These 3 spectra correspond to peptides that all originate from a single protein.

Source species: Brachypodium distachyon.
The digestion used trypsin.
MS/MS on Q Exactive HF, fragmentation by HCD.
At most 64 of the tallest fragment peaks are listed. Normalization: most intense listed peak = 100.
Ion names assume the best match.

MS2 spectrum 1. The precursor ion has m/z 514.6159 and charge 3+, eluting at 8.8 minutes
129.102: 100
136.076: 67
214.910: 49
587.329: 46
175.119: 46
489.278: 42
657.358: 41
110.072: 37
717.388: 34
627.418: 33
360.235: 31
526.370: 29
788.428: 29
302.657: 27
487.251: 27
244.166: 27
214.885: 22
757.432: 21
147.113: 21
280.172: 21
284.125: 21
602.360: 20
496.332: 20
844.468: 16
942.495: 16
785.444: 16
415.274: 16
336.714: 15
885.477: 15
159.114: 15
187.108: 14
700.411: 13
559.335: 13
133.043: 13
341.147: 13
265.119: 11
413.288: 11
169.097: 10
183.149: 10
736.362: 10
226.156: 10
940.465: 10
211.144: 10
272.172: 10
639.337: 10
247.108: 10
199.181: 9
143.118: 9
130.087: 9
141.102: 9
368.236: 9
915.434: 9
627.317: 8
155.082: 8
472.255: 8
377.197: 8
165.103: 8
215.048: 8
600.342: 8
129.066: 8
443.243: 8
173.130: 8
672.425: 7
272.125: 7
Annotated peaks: y1 = 175.119; y4 = 489.278; b7 = 657.358; y6 = 717.388; y3 = 360.235; y7 = 788.428; b5 = 487.251; internal-PAD = 284.125; y5 = 602.360; y9 = 942.495; y8 = 885.477; internal-GPAD = 341.147; b10 = 940.465; y4-NH3 = 472.255; b6 = 600.342; y8++ = 443.243; internal-VGD = 272.125
Proposed sequence: KSVGDLGPADLEGKR
Confidence: 99%

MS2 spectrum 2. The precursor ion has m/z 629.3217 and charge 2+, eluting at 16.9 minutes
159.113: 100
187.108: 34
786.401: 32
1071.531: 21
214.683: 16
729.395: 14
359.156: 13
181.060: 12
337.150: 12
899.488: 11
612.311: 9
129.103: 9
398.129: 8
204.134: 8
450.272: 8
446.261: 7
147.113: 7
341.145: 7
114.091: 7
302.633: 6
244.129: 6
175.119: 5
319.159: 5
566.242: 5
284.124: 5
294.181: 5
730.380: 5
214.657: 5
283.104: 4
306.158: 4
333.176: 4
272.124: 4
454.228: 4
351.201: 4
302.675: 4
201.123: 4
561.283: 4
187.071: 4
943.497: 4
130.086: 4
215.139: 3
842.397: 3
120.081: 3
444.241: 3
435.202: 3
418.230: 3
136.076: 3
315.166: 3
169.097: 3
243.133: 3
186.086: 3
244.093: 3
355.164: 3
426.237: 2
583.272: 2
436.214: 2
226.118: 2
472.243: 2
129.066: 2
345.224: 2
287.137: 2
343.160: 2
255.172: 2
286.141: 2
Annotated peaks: a2 = 159.113; b2 = 187.108; y8 = 786.401; y11 = 1071.531; b4 = 359.156; y9 = 899.488; y1-H2O = 129.103; y2 = 204.134; y4 = 446.261; y1 = 147.113; b4-H2O = 341.145; b3 = 244.129; internal-PAD = 284.124; y3 = 333.176; internal-VGD = 272.124; b5-H2O = 454.228; y5 = 561.283; internal-AD = 187.071; y1-NH3 = 130.086; internal-LE-CO = 215.139; y3-H2O = 315.166; b2-H2O = 169.097; internal-LE = 243.133; internal-PADLEG = 583.272; b3-H2O = 226.118; b5 = 472.243; internal-GDLG = 343.160; internal-GDL = 286.141
Proposed sequence: SVGDLGPADLEGK
Confidence: 99%

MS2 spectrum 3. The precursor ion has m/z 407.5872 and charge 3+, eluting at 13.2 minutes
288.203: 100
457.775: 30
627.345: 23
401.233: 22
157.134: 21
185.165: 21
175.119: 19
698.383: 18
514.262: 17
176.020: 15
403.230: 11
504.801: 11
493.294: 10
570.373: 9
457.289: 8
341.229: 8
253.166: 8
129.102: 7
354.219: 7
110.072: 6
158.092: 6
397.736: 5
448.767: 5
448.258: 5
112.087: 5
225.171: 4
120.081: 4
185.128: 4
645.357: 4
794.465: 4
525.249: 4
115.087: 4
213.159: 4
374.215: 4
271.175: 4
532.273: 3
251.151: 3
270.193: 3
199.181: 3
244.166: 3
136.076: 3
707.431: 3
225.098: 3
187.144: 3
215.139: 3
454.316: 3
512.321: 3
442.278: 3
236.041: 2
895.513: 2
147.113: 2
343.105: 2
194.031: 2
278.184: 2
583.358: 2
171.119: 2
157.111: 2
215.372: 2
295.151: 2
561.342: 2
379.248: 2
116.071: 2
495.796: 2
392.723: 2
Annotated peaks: a2 = 185.165; y9++ = 504.801; y5 = 570.373; y4 = 457.289; y1-H2O = 129.102; y6++ = 354.219; imm H = 110.072; y7++ = 397.736; y8++ = 448.258; imm R-NH3 = 112.087; y7 = 794.465; b2 = 213.159; y2 = 244.166; y6 = 707.431; y8 = 895.513; y1 = 147.113; y10++ = 561.342; y9-H2O++ = 495.796
Proposed sequence: VILTSHLGRPK
Confidence: 99%

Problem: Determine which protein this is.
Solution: Phosphoglycerate kinase (LOC100831948, I1HI25).

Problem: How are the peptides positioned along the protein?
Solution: KSVGDLGPADLEGKR (78-92), SVGDLGPADLEGK (79-91), VILTSHLGRPK (132-142).

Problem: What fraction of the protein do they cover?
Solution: The peptides cover 26 of the 485 residues, i.e. 5%.